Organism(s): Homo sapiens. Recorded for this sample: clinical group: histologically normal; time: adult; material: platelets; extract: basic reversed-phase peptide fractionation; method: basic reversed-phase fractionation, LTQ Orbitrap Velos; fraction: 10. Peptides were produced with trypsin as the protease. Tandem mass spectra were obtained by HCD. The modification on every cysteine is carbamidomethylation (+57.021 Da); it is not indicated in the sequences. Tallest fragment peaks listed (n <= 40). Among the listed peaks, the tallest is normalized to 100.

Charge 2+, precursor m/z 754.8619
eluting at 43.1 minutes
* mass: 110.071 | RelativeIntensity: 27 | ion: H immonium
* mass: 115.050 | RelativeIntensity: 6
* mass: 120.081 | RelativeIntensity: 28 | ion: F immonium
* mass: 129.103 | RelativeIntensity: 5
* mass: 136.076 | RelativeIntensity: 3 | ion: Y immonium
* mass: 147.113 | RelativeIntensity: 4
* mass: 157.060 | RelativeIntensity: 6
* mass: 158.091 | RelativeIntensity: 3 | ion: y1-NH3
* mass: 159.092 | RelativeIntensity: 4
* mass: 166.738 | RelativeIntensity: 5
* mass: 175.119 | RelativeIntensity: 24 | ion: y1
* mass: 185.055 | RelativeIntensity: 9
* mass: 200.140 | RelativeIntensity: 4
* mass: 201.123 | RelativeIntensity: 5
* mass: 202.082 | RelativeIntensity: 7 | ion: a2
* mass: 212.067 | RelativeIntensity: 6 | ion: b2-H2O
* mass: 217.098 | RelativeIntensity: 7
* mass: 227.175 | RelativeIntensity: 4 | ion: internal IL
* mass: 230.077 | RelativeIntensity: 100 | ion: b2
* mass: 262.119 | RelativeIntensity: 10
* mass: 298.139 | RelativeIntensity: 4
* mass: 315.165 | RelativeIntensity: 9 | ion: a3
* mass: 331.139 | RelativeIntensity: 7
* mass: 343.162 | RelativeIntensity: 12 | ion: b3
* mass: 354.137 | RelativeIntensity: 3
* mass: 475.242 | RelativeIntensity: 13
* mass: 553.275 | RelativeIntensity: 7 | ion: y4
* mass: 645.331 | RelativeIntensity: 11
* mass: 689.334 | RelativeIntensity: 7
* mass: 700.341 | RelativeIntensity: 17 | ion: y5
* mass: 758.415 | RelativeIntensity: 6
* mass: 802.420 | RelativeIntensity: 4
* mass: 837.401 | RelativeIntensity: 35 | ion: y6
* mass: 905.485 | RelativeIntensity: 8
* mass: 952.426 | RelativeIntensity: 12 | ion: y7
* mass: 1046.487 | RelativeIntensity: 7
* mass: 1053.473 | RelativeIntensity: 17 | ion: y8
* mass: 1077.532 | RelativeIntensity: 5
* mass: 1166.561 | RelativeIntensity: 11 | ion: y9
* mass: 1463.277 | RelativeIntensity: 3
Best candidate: NN[+0.9840]ILTDHFQYSR (confidence 0.75) / N[+0.9840]NILTDHFQYSR (confidence 0.20)
Species: Homo sapiens